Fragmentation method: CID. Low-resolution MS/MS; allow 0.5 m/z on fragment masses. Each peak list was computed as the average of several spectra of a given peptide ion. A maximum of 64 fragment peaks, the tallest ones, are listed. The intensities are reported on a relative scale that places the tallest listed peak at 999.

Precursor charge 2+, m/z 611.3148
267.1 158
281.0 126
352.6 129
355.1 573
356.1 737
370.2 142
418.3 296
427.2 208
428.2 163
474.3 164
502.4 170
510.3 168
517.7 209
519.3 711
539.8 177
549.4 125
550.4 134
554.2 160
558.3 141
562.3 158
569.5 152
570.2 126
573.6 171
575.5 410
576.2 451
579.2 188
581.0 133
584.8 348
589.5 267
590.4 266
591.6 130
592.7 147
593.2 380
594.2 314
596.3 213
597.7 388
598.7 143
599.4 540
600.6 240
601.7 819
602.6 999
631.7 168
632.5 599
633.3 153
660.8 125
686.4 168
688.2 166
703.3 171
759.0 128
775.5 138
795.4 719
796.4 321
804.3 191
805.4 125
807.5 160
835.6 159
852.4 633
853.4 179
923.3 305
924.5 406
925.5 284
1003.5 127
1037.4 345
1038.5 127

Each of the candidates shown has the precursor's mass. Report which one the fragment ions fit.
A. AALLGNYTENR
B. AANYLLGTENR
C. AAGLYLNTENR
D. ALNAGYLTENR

It is D, ALNAGYLTENR.

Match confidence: 0.99
Peak annotations:
m/z 370.2: b4
m/z 418.3: y3
m/z 427.2: b5
m/z 519.3: y4
m/z 576.2: y10++
m/z 602.6: precursor-H2O++
m/z 632.5: y5
m/z 686.4: b7-NH3
m/z 703.3: b7
m/z 795.4: y6
m/z 796.4: y6 iso1
m/z 804.3: b8
m/z 805.4: b8 iso1
m/z 852.4: y7
m/z 853.4: y7 iso1
m/z 923.3: y8
m/z 1037.4: y9
m/z 1038.5: y9 iso1